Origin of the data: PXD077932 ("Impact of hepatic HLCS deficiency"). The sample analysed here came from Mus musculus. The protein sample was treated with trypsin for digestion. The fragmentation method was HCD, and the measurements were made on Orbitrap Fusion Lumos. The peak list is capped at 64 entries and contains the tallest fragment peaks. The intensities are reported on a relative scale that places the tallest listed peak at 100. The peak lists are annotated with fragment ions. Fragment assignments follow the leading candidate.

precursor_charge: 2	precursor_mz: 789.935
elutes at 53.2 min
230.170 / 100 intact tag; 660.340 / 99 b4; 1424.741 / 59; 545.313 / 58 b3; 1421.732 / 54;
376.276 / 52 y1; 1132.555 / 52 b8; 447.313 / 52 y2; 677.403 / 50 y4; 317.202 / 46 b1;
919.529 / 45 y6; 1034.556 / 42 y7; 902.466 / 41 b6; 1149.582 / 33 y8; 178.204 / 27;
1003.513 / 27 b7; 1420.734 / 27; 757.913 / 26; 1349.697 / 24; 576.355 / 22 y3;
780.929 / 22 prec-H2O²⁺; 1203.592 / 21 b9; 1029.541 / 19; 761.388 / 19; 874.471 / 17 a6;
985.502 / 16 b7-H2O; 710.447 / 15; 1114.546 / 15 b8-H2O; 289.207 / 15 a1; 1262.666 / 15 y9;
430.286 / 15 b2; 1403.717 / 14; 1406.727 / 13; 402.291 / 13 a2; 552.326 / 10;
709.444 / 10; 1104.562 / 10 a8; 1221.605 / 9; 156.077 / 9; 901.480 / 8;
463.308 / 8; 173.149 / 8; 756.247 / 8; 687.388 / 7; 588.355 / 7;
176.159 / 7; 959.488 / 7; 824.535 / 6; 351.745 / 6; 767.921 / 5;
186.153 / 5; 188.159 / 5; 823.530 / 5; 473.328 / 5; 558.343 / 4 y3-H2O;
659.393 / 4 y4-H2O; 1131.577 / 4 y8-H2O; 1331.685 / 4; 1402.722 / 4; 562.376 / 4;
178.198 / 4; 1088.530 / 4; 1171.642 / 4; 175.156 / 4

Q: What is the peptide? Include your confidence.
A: (tmt)-SIDDEITEAK(tmt) (very strong)

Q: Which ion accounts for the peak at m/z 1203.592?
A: The ion b9 gives the peak at m/z 1203.592; it corresponds to the first 9 residues (SIDDEITEA), charge 1+.

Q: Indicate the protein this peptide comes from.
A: 5'-AMP-activated protein kinase catalytic subunit alpha-1 (Prkaa1, Q5EG47), residues 476 to 485.

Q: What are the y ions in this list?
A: y1, y2, y3, y4, y6, y7, y8 and y9.

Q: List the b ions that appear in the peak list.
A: b1, b2, b3, b4, b6, b7, b8 and b9.